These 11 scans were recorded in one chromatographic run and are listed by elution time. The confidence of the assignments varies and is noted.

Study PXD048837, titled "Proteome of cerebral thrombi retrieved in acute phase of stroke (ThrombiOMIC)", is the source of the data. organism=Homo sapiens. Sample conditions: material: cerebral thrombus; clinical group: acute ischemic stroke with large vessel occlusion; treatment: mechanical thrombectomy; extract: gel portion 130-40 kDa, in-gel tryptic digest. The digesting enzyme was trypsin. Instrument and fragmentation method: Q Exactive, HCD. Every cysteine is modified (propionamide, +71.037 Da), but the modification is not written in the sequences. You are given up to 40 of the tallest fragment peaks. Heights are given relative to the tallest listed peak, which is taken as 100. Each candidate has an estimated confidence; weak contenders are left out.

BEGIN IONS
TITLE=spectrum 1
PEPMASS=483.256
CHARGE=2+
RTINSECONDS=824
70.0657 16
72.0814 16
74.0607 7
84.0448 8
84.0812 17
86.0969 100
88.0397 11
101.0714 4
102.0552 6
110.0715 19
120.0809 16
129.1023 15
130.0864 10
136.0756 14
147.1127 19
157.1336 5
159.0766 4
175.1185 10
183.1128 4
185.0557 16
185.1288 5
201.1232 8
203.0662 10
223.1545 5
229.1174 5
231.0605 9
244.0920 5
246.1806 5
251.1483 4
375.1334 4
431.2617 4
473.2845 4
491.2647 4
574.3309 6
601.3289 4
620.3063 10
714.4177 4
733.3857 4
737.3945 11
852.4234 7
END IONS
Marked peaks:
74.0607 → immonium T
84.0448 → immonium Q-NH3
86.0969 → immonium L/I
88.0397 → immonium D
101.0714 → immonium Q
136.0756 → immonium Y
175.1185 → y(1)
201.1232 → a(2)
229.1174 → b(2)
473.2845 → y(4)
574.3309 → y(5)
737.3945 → y(6)
852.4234 → y(7)
Likeliest peptide: IDYTQLGR
Certainty: highly likely, 85%
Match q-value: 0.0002
Observed mass: 964.497 Da

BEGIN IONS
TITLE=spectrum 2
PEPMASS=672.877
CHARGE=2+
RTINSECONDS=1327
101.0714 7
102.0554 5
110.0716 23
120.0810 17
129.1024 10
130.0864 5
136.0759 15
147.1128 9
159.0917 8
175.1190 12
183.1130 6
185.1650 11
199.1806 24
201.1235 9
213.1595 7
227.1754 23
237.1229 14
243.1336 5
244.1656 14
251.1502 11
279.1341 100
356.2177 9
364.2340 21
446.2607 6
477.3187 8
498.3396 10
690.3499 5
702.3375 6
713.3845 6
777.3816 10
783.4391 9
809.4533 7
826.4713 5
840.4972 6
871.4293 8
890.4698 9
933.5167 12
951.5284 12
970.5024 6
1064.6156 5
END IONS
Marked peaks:
102.0554 → immonium E
129.1024 → y(1)-H2O
130.0864 → y(1)-NH3
147.1128 → y(1)
199.1806 → a(2)
227.1754 → b(2)
244.1656 → y(2)
356.2177 → b(3)
690.3499 → y(6)
713.3845 → y(7)-CH4SO
777.3816 → y(7)
826.4713 → y(8)-CH4SO
890.4698 → y(8)
Likeliest peptide: LLEVLSGEM[Oxidation]LPK
Certainty: almost certain, 99%
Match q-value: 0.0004
Observed mass: 1343.739 Da

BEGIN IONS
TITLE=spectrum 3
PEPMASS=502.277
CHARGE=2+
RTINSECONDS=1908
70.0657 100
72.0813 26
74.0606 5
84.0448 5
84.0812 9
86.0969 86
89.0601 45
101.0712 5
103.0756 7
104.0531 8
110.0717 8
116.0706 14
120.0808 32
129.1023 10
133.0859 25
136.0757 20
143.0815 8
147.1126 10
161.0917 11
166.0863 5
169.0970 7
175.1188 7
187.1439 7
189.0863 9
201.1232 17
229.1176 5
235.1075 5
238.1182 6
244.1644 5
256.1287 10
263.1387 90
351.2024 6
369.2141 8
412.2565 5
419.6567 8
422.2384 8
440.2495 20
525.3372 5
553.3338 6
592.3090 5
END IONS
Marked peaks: none
Likeliest peptide: unknown
Observed mass: 1002.539 Da

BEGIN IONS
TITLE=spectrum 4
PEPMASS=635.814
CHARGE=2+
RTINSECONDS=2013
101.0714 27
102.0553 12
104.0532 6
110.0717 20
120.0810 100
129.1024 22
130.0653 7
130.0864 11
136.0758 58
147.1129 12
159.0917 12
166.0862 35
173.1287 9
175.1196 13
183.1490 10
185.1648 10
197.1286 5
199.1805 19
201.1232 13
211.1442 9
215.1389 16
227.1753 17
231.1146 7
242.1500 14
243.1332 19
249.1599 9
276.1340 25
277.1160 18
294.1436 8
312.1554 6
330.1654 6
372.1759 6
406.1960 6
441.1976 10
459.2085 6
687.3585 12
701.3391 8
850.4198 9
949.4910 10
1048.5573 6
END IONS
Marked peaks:
101.0714 → immonium Q
102.0553 → immonium E
120.0810 → immonium F
136.0758 → immonium Y
166.0862 → y(1)
173.1287 → internal-SL-CO
201.1232 → internal-SL
215.1389 → a(2)
242.1500 → internal-LQ
243.1332 → b(2)
276.1340 → y(2)-H2O
277.1160 → y(2)-NH3
294.1436 → y(2)
312.1554 → internal-ESL-H2O
330.1654 → internal-ESL
372.1759 → b(3)
406.1960 → internal-LEY
441.1976 → b(4)-H2O
459.2085 → b(4)
701.3391 → b(6)
Likeliest peptide: LEESLEYLQF
Certainty: almost certain, 99%
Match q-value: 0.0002
Observed mass: 1269.613 Da

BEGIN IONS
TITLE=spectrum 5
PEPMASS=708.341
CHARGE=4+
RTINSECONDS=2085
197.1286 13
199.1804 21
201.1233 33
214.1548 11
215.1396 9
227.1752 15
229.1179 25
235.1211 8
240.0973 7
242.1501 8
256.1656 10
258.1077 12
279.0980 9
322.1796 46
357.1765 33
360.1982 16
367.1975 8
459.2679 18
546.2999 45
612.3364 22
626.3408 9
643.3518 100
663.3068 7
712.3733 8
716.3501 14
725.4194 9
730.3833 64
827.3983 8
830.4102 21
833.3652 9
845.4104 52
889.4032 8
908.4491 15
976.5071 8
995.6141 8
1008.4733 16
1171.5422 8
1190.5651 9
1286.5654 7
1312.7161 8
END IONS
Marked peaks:
201.1233 → a(2)
214.1548 → internal-QI-CO
229.1179 → b(2)
240.0973 → internal-EQ-H2O
242.1501 → internal-QI
256.1656 → internal-IAA
258.1077 → internal-EQ
279.0980 → internal-DY
322.1796 → y(6)++
357.1765 → b(3)
360.1982 → y(3)
459.2679 → y(4)
546.2999 → y(5)
612.3364 → b(6)
643.3518 → y(6)
712.3733 → y(7)-H2O
725.4194 → b(7)
730.3833 → y(7)
827.3983 → y(8)-H2O
845.4104 → y(8)
1008.4733 → y(9)
1171.5422 → y(10)
1286.5654 → y(11)
Likeliest peptide: VEQIAAIAQELNELDYYDSPSVNAR and a sodium ion in place of a proton (+21.982 Da), position not fixed by the fragments
Certainty: highly likely, 90%
Observed mass: 2829.335 Da

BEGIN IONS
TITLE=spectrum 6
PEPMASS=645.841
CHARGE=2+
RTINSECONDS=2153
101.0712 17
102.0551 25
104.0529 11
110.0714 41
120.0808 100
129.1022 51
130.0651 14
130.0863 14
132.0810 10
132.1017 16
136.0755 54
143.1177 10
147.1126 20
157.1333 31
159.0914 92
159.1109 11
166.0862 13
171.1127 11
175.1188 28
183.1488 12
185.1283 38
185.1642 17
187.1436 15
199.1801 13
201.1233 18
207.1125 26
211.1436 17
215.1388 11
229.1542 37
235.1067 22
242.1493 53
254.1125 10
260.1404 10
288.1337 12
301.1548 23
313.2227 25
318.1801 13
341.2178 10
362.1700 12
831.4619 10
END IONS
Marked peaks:
132.1017 → y(1)
136.0755 → immonium Y
157.1333 → a(2)
159.0914 → immonium W
185.1283 → b(2)
242.1493 → b(3)
313.2227 → a(4)
318.1801 → y(2)
341.2178 → b(4)
362.1700 → internal-PYT
Likeliest peptide: ALGVPSSPYTWL
Certainty: more likely than not, 75%
Observed mass: 1289.667 Da

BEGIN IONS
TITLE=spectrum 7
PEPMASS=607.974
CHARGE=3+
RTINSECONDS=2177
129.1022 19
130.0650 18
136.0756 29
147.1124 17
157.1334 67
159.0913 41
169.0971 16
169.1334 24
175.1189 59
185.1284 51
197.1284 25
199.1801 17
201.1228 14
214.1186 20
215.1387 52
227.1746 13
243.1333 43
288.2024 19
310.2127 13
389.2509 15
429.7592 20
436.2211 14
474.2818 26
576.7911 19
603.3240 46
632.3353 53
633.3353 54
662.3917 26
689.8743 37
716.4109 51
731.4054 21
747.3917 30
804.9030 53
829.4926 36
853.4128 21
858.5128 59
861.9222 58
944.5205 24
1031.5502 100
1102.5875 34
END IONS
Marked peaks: none
Likeliest peptide: unknown
Observed mass: 1820.900 Da

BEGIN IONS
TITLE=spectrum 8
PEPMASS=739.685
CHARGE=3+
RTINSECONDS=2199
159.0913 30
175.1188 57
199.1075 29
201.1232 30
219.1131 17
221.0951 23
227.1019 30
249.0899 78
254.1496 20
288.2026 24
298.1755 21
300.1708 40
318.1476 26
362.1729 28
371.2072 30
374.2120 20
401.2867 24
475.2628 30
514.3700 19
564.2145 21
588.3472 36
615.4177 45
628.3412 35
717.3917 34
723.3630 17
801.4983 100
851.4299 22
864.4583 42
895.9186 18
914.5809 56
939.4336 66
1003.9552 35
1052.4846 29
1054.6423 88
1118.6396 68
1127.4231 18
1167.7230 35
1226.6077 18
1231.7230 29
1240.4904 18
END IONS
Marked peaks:
175.1188 → y(1)
300.1708 → y(3)-NH3
362.1729 → internal-VFD
374.2120 → y(4)
475.2628 → y(5)
588.3472 → y(6)
717.3917 → y(7)
864.4583 → y(8)
895.9186 → y(17)++
939.4336 → y(18)++
1003.9552 → y(19)++
1052.4846 → y(20)++
Likeliest peptide: IPESGGDNSVFDIFELTGAAR with a sodium ion in place of a proton (+21.982 Da); the site is not settled
Certainty: highly likely, 90%
Observed mass: 2216.033 Da

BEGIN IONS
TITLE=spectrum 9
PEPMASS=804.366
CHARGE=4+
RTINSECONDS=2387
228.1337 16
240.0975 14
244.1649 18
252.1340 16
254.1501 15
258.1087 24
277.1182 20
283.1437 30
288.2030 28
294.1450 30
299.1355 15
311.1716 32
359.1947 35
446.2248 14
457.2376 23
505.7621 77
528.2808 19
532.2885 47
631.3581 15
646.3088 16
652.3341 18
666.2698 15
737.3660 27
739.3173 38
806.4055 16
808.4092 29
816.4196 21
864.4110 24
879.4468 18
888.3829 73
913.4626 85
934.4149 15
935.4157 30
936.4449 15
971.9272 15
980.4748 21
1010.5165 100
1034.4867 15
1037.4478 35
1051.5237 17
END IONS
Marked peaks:
240.0975 → internal-EQ-H2O
252.1340 → internal-PPG
258.1087 → internal-EQ
294.1450 → b(3)-NH3
299.1355 → internal-PSN
311.1716 → b(3)
359.1947 → y(3)
446.2248 → y(4)
457.2376 → y(9)++
505.7621 → y(10)++
646.3088 → y(6)
816.4196 → y(8)
913.4626 → y(9)
935.4157 → b(8)
1010.5165 → y(10)
1034.4867 → b(9)
Likeliest peptide: NPVNYFAEVEQIAFDPSNMPPGIEASPDK plus a potassium ion in place of a proton (+37.956 Da), site not determined
Certainty: about even, 40%
Observed mass: 3213.435 Da

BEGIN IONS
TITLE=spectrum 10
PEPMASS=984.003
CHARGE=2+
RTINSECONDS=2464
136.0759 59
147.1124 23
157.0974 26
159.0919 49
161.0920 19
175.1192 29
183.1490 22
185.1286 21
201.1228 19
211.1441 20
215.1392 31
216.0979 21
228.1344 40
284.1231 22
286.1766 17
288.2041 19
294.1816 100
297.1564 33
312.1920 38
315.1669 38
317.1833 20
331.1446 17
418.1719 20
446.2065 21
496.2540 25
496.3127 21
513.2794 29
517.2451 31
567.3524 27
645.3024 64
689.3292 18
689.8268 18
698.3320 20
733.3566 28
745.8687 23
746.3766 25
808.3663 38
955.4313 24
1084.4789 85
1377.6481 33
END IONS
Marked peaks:
136.0759 → immonium Y
161.0920 → y(2)
228.1344 → internal-AVG
286.1766 → internal-TLA
294.1816 → internal-PLT-H2O
297.1564 → b(3)-H2O
312.1920 → internal-PLT
315.1669 → b(3)
317.1833 → y(4)
331.1446 → internal-QMA
446.2065 → b(4)
496.3127 → internal-PLTLA
517.2451 → b(5)
567.3524 → internal-PLTLAA
645.3024 → b(6)
808.3663 → b(7)
955.4313 → b(8)
1084.4789 → b(9)
1377.6481 → b(12)-H2O
Likeliest peptide: VSQMAQYFEPLTLAAVGAA
Certainty: almost certain, 99%
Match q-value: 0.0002
Observed mass: 1965.991 Da

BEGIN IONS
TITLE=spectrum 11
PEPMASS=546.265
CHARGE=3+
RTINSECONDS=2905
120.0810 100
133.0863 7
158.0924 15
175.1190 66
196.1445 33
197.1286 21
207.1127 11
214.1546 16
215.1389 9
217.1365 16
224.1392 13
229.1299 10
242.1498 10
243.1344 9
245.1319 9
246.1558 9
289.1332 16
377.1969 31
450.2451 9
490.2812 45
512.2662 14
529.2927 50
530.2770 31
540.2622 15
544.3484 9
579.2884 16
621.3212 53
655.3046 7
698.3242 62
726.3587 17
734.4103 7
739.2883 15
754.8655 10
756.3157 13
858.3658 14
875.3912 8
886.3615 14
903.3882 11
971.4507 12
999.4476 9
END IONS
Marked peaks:
120.0810 → immonium F
158.0924 → y(1)-NH3
175.1190 → y(1)
214.1546 → a(2)
217.1365 → internal-IM-CO
224.1392 → b(2)-H2O
229.1299 → y(2)-NH3
242.1498 → b(2)
245.1319 → internal-IM
246.1558 → y(2)
377.1969 → y(3)
490.2812 → y(4)
540.2622 → p-H2O+++
621.3212 → y(5)
698.3242 → y(11)++
734.4103 → y(6)
739.2883 → b(6)-NH3
754.8655 → y(12)++
756.3157 → b(6)
875.3912 → a(7)
886.3615 → b(7)-NH3
903.3882 → b(7)
999.4476 → b(8)-NH3
Likeliest peptide: QLSFEEFIMLMAR + a sodium ion in place of a proton (+21.982 Da) (site open)
Certainty: highly likely, 90%
Observed mass: 1635.773 Da